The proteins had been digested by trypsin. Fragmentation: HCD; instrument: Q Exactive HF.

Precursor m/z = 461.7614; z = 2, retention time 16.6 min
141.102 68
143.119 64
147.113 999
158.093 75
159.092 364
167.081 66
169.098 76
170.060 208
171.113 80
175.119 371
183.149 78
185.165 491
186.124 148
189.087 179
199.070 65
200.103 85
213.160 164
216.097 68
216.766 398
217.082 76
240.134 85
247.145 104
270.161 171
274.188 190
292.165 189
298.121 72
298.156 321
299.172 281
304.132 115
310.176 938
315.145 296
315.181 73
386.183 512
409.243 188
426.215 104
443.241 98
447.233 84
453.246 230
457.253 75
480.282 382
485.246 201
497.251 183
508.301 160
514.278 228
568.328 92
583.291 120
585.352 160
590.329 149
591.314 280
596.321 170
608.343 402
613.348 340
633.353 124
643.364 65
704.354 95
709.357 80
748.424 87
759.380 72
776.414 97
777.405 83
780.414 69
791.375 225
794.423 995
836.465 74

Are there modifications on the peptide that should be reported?
No.

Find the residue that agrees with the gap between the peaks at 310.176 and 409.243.
The match is valine (V): gap 99.067, residue mass 99.068.

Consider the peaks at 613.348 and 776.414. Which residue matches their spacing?
The step is 163.066; tyrosine (Y) has residue mass 163.063 and matches it.

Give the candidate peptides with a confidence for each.
KWQAVYK (confidence 0.99)

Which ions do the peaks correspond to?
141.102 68 none
143.119 64 int AV-CO
147.113 999 y1
158.093 75 none
159.092 364 Imm-W
167.081 66 none
169.098 76 none
170.060 208 none
171.113 80 int AV
175.119 371 none
183.149 78 none
185.165 491 none
186.124 148 none
189.087 179 none
199.070 65 none
200.103 85 int QA
213.160 164 none
216.097 68 none
216.766 398 none
217.082 76 none
240.134 85 none
247.145 104 none
270.161 171 none
274.188 190 none
292.165 189 y2-H2O
298.121 72 none
298.156 321 b2-NH3
299.172 281 int QAV
304.132 115 none
310.176 938 y2
315.145 296 int WQ
315.181 73 b2
386.183 512 int WQA
409.243 188 y3
426.215 104 b3-NH3
443.241 98 b3
447.233 84 none
453.246 230 precursor-NH3++
457.253 75 none
480.282 382 y4
485.246 201 none
497.251 183 b4-NH3
508.301 160 none
514.278 228 b4
568.328 92 none
583.291 120 none
585.352 160 a5
590.329 149 none
591.314 280 y5-NH3
596.321 170 b5-NH3
608.343 402 y5
613.348 340 b5
633.353 124 none
643.364 65 none
704.354 95 none
709.357 80 none
748.424 87 none
759.380 72 b6-NH3
776.414 97 b6
777.405 83 y6-NH3
780.414 69 none
791.375 225 none
794.423 995 y6
836.465 74 none

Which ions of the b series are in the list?
b2, b3, b4, b5 and b6.

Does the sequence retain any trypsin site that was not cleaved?
The peptide has 1, after K1.

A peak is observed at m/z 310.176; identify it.
The ion y2 gives the peak at m/z 310.176; it corresponds to the last 2 residues (YK), charge 1+.

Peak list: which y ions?
y1, y2, y3, y4, y5 and y6.